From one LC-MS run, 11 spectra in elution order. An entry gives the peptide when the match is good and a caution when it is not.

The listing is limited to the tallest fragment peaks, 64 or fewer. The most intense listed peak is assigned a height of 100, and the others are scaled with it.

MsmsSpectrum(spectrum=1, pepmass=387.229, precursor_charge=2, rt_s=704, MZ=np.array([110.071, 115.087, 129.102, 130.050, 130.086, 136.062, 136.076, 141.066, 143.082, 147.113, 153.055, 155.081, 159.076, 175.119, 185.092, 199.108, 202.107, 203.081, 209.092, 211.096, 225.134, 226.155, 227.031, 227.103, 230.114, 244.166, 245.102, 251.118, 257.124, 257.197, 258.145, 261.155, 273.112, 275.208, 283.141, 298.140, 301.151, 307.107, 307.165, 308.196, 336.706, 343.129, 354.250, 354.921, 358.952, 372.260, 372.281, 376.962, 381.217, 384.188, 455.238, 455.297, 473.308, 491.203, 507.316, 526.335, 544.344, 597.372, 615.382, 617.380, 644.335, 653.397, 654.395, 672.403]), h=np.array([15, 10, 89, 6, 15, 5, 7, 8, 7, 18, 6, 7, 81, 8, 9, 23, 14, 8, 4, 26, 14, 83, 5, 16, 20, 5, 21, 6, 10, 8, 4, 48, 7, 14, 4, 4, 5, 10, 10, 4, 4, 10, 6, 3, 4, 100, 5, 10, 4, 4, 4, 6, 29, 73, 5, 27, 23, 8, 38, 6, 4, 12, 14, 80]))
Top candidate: TGAATPKK, probability 99%
Marked peaks: 372.260 y3, 129.102 y1-H2O, 226.155 int PK, 159.076 b2, 672.403 y7, 615.382 y6, 473.308 y4, 526.335 y5-H2O, 544.344 y5, 199.108 int TP, 230.114 b3, 147.113 y1, 130.086 y1-NH3, 654.395 y7-H2O, 275.208 y2, 115.087 int AA-CO, 597.372 y6-H2O, 141.066 b2-H2O, 257.197 y2-H2O, 143.082 int AA, 354.250 y3-H2O, 455.297 y4-H2O, 301.151 b4, 283.141 b4-H2O, 308.196 y6^2, 384.188 b5-H2O, 336.706 y7^2

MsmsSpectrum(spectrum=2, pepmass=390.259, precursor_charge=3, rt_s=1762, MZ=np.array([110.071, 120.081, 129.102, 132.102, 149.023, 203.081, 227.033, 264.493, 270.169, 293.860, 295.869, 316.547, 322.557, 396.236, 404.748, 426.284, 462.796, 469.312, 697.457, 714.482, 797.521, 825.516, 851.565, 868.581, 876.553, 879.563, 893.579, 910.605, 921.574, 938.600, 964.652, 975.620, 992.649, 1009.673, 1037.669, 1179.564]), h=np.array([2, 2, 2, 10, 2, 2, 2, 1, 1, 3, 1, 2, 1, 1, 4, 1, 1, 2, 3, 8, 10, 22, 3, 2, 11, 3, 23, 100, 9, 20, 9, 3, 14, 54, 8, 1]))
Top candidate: KRRKQQLVL, probability 99%
Marked peaks: 910.605 a7, 1009.673 a8, 825.516 b6, 938.600 b7, 797.521 a6, 132.102 y1, 921.574 b7-NH3, 1037.669 b8, 404.748 b6-NH3^2, 697.457 b5

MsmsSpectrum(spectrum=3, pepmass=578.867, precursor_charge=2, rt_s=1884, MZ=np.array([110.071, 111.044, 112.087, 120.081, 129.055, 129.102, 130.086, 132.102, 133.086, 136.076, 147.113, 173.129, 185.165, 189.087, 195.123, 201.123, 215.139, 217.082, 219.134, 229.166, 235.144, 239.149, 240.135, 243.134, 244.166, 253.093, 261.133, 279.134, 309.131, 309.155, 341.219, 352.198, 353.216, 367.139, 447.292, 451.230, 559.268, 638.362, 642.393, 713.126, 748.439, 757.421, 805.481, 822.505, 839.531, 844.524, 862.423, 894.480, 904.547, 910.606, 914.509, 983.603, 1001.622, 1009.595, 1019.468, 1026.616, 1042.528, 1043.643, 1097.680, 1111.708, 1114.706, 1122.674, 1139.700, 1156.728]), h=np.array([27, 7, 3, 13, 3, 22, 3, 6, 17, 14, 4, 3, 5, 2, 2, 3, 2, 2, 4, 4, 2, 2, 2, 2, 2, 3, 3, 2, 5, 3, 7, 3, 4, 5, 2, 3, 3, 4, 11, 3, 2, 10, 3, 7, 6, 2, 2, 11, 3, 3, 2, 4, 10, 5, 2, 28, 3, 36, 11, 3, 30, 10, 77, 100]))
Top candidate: RRRKIEVSL, probability 90%
Marked peaks: 1156.728 p, 822.505 b6-NH3, 839.531 b6, 132.102 y1, 983.603 y8-NH3, 219.134 y2, 112.087 immonium R-NH3, 201.123 y2-H2O, 844.524 y7

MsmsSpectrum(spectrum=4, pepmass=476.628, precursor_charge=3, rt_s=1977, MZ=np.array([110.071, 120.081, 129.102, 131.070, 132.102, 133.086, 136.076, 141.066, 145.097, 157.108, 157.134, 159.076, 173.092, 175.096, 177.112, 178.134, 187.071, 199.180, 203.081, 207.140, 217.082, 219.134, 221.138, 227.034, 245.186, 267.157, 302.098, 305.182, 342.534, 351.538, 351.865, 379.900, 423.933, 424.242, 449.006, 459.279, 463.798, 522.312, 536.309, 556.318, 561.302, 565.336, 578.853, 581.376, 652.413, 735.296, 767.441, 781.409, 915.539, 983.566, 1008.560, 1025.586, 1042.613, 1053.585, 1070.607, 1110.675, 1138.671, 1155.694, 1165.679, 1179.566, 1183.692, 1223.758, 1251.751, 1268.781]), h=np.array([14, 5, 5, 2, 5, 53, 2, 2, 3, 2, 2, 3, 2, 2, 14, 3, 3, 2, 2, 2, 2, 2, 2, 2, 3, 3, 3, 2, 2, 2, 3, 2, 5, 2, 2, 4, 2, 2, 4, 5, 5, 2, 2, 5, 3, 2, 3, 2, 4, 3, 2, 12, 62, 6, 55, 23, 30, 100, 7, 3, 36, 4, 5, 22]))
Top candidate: RRQHLGKGHLLL, probability 90%
Marked peaks: 1155.694 a10, 1042.613 a9, 1070.607 b9, 1183.692 b10, 110.071 immonium H, 1165.679 b10-H2O, 1053.585 b9-NH3, 561.302 b4-NH3, 132.102 y1, 915.539 b8-H2O, 245.186 y2, 221.138 b3^2, 157.108 b2^2, 424.242 b3-NH3
Apparently also in the isolation window: GEDAPVRPL (2+), giving 187.071 b2, 302.098 b3, 581.376 y5, 652.413 y6, 767.441 y7

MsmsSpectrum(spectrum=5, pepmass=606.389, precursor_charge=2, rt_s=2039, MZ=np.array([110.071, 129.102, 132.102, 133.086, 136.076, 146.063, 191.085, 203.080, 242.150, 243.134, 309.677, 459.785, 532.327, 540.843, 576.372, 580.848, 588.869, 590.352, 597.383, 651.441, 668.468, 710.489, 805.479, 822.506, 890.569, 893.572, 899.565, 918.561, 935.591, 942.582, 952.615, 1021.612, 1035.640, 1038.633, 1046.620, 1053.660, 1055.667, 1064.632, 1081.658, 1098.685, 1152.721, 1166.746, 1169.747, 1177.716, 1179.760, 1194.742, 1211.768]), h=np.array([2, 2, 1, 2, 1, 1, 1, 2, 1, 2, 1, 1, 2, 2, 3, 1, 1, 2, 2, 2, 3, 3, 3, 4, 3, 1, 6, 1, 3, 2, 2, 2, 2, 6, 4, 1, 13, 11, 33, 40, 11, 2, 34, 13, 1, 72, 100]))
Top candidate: RRKLRELQL, probability 45% or RRKIRELQL, probability 45%
Marked peaks (best match): 1211.768 p, 1055.667 y8, 899.565 y7, 1038.633 y8-NH3, 822.506 b6-NH3, 710.489 b5, 935.591 b7-NH3, 532.327 b8-NH3^2, 540.843 b8^2, 952.615 b7, 597.383 p-H2O^2, 243.134 y2-NH3, 132.102 y1, 242.150 y2-H2O

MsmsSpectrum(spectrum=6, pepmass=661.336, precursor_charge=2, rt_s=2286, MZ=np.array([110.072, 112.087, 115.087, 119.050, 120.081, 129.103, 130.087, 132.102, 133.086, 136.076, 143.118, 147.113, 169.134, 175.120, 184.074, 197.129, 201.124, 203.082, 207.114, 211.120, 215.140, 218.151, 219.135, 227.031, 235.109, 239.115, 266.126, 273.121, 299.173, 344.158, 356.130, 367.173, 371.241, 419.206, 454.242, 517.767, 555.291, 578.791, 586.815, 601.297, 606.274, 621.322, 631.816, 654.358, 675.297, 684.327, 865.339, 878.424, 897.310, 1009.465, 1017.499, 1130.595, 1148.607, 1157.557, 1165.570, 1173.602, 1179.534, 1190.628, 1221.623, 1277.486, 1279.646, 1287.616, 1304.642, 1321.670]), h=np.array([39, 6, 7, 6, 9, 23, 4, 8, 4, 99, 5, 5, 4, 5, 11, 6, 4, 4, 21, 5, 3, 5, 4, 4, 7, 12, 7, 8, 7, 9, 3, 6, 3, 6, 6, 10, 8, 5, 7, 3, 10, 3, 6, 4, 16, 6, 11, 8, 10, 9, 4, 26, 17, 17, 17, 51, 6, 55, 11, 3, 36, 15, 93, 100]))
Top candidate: RRMQEMIARM, probability 90%
Marked peaks: 1321.670 p, 1165.570 y9, 1009.465 y8, 878.424 y7, 586.815 b9^2, 367.173 y6-NH3^2, 684.327 b5-NH3, 112.087 immonium R-NH3, 621.322 y5

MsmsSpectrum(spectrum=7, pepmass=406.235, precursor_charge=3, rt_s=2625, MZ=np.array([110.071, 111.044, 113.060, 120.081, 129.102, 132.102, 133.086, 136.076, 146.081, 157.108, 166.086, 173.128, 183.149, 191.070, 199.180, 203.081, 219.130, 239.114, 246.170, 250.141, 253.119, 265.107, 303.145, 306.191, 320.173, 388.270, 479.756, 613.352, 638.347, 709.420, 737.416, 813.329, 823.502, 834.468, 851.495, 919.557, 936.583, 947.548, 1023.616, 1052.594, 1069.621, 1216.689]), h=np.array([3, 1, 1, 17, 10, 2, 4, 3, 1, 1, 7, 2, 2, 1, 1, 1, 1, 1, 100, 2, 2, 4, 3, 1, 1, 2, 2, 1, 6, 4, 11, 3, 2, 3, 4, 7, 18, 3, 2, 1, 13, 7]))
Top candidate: RRADRVPISF, probability 99%
Marked peaks: 120.081 immonium F, 737.416 b6-NH3, 166.086 y1, 1216.689 p, 638.347 b5-NH3, 851.495 b7, 947.548 b8-NH3, 834.468 b7-NH3, 823.502 a7, 253.119 y2, 250.141 b4^2, 157.108 b2^2

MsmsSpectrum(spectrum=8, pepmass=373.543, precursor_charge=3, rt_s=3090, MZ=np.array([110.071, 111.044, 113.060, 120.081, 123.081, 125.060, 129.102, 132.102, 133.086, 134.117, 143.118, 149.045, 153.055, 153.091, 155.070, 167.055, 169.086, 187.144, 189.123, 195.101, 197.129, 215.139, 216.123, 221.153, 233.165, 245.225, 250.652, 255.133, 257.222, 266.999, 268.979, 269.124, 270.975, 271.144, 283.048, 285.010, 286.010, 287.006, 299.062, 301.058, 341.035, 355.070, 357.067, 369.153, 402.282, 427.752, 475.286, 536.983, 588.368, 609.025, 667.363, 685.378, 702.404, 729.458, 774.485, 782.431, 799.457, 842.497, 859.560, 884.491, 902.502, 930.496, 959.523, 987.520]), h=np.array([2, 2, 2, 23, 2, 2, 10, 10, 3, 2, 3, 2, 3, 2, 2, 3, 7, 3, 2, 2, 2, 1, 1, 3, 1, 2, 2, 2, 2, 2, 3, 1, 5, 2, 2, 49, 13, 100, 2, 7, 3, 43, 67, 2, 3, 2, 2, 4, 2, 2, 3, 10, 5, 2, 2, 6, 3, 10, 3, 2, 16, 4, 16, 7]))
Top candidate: ERFIRPMGL, probability 90%
Marked peaks: 120.081 immonium F, 959.523 a8, 902.502 a7, 685.378 b5-NH3, 132.102 y1, 987.520 b8, 782.431 b6-NH3, 702.404 b5, 930.496 b7, 799.457 b6, 189.123 y2, 269.124 b2-NH3

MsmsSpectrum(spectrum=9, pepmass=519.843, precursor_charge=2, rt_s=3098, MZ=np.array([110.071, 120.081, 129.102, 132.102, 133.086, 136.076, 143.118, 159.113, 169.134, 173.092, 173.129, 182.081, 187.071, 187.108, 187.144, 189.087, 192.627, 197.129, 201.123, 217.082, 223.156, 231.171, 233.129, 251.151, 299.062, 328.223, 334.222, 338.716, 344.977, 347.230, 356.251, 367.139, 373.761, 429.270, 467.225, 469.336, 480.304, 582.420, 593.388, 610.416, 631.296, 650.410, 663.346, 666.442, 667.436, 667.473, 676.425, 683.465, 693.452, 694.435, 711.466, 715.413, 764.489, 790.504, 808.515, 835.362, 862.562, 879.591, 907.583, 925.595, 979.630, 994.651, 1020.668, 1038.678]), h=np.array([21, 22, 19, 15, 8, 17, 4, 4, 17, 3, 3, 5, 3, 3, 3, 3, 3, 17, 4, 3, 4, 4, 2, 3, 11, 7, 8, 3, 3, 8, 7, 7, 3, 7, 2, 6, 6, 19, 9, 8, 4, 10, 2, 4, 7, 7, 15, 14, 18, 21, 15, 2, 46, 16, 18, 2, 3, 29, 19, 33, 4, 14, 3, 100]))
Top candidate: RRAILTPVL, probability 99%
Marked peaks: 1038.678 p, 879.591 a8, 694.435 b6-NH3, 907.583 b8, 582.420 a5, 693.452 b6-H2O, 808.515 b7, 790.504 b7-H2O, 132.102 y1, 711.466 b6, 683.465 a6, 593.388 b5-NH3, 610.416 b5, 347.230 b6-H2O^2, 328.223 y3, 429.270 y4, 356.251 a3, 480.304 b4-NH3, 231.171 y2

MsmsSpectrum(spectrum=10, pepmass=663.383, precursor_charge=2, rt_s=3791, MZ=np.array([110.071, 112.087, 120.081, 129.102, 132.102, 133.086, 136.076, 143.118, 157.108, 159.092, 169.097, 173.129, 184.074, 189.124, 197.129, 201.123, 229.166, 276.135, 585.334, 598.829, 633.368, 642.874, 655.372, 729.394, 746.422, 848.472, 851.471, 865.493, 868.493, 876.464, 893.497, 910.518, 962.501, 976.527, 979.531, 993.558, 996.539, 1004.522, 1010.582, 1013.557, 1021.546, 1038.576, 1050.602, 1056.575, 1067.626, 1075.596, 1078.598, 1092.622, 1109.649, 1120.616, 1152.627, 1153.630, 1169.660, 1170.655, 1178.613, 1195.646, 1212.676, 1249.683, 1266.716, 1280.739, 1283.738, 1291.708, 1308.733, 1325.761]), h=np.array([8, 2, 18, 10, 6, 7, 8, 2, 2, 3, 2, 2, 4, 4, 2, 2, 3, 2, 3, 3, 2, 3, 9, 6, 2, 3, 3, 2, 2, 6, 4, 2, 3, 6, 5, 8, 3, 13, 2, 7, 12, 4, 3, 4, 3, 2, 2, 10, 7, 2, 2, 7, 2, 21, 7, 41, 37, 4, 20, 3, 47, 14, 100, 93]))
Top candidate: RRFRFFQVGL, probability 90%
Marked peaks: 1325.761 p, 120.081 immonium F, 1021.546 b7-NH3, 1013.557 y8, 132.102 y1, 1038.576 b7, 893.497 b6-NH3, 189.124 y2, 996.539 y8-NH3, 585.334 y9^2, 1169.660 y9, 1010.582 a7, 910.518 b6, 1120.616 b8-NH3, 112.087 immonium R-NH3, 1152.627 y9-NH3, 746.422 b5-NH3

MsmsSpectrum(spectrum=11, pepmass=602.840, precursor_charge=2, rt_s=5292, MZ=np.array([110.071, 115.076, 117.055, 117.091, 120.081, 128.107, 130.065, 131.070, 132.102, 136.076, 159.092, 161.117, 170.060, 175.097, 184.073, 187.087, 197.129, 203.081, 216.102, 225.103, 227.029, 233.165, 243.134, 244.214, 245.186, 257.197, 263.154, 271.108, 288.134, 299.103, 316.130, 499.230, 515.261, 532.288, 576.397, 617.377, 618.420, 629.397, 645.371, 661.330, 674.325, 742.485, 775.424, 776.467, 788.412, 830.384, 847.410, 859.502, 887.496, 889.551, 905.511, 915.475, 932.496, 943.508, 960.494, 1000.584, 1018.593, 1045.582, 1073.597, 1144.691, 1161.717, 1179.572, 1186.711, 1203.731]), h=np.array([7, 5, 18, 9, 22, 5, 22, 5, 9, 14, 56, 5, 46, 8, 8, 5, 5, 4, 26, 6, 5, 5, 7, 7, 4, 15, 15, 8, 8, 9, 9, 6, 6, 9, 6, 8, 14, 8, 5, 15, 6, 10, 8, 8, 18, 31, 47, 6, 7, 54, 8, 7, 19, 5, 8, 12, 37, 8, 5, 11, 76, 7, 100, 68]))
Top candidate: WEFIRDILL, probability 50% or WEFIRDILI, probability 50%
Marked peaks (best match): 159.092 immonium W, 889.551 y7, 847.410 b6, 1018.593 y8, 830.384 b6-NH3, 120.081 immonium F, 932.496 a7, 1000.584 y8-H2O, 742.485 y6, 132.102 y1, 316.130 b2, 532.288 int FIRD, 629.397 y5, 288.134 a2, 960.494 b7, 245.186 y2

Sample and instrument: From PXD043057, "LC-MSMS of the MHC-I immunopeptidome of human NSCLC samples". The sample is from Homo sapiens. Recorded for this sample: material: lung tumor tissue; clinical group: non-small cell lung carcinoma; extract: MHC class I immunoprecipitation (W6/32), eluted peptides. No protease step here; the peptides were measured undigested. Source instrument: orbitrap.